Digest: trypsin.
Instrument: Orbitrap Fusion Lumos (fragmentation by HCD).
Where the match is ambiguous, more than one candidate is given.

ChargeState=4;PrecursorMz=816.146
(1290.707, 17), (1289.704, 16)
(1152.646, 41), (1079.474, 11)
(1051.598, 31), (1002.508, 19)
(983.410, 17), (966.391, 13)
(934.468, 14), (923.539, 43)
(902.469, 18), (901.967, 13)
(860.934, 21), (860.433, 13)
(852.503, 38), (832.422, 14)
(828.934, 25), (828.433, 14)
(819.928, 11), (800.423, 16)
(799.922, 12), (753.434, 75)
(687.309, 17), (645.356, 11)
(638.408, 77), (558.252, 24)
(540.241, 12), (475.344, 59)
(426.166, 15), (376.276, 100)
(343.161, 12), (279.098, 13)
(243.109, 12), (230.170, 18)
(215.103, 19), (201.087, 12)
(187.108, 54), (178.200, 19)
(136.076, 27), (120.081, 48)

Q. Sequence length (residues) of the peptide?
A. Number of residues: 26.

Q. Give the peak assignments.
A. {"y1 +K[TMT6plex]": 376.276, "y2 +V": 475.344, "y3 +Y": 638.408, "y4 +D": 753.434, "y5 +V": 852.503, "y6 +A": 923.539, "y7 +Q": 1051.598, "y8 +T": 1152.646, "y9 +H": 1289.704, "y9++": 645.356, "y13++": 860.433, "b2 +DV": 215.103, "b3 +Q": 343.161, "b5 +NT": 558.252, "b8 +FYD": 983.410, "y13-CH4SO++": 828.433, "b5-H2O": 540.241, "b6-H2O": 687.309, "b8-NH3": 966.391, "b9-NH3": 1079.474, "a2": 187.108, "int. AE": 201.087, "int. QN": 243.109, "int. YD": 279.098, "int. FYD": 426.166, "immonium F": 120.081, "immonium Y": 136.076, "cleaved tag": 230.170, "y13-CH4SO++ isotope": 828.934, "y13++ isotope": 860.934, "y9 isotope": 1290.707}

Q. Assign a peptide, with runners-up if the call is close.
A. DVQNTFYDIVAEFGPM[Oxidation]EHTQAVDYVK[TMT6plex]
P(correct): 0.95